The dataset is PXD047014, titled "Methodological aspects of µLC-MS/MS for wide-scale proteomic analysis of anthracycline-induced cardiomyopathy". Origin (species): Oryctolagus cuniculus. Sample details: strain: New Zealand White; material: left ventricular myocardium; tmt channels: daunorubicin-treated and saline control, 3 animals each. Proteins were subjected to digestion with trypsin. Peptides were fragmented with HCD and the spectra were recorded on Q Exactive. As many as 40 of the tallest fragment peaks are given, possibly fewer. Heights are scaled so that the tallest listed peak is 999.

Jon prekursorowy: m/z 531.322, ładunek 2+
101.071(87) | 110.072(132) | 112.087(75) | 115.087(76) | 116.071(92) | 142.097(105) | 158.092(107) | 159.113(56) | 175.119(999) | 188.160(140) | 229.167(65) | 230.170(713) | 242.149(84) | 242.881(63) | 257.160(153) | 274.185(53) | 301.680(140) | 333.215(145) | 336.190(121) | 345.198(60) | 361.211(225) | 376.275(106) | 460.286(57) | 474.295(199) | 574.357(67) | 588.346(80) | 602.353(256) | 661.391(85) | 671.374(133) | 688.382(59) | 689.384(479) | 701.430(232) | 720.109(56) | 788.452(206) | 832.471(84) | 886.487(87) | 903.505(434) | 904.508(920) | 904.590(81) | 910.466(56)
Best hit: [TMT6plex]-MIQVVSR
Probability: 70%
Other candidates: [TMT6plex]-MIQVSVR, probability 25%
The order of two neighbouring residues is in doubt.
Fragment assignments, assuming the first: imm. Q 101.071; imm. R-NH3 112.087; y_1-NH3 158.092; y_1 175.119; intact tag 230.170; a_1 333.215; b_1 361.211; y_4 460.286; b_2 474.295; a_3 574.357; y_5 588.346; b_3 602.353